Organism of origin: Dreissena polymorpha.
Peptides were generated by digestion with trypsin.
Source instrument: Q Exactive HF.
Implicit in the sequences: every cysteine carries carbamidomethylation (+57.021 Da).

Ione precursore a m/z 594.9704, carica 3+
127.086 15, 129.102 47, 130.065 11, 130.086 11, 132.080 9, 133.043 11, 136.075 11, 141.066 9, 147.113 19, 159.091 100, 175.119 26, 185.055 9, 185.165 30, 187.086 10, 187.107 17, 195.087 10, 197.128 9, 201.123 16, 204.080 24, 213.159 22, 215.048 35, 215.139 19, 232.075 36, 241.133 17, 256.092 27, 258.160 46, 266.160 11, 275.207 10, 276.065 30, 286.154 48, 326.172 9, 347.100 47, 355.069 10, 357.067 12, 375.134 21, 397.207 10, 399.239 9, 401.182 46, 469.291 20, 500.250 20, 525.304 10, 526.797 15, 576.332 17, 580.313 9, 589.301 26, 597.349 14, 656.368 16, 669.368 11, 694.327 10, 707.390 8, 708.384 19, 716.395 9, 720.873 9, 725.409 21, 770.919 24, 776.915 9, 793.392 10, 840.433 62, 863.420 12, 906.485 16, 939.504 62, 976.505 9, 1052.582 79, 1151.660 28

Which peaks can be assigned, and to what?
129.102 y1-H2O, 130.086 y1-NH3, 133.043 imm(C(cam)), 147.113 y1, 159.091 imm(W), 185.165 int VL-CO, 195.087 int GH, 204.080 a2, 213.159 int VL, 232.075 b2, 258.160 int VW-CO, 266.160 int HK, 275.207 y2, 276.065 int CD, 286.154 int VW, 347.100 b3, 375.134 int CDV, 399.239 int WVL, 401.182 int DVW, 469.291 y4, 500.250 int DVWV, 526.797 y9^2, 576.332 y10^2, 580.313 y5-NH3, 589.301 p-NH3^3, 597.349 y5, 669.368 y11^2, 708.384 y6-NH3, 725.409 y6, 840.433 y7, 939.504 y8, 1052.582 y9, 1151.660 y10

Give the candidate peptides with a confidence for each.
ACDVWVLVDQQGHKK - firm

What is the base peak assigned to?
m/z 159.091: imm(W), the immonium ion of tryptophan.

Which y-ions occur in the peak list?
y1, y2, y4, y5, y6, y7, y8, y9, y10 and y11.

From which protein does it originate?
Counting factor associated protein D (DPMN_137614, A0A9D4JHU1), residues 145 to 159.

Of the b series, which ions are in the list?
b2 and b3.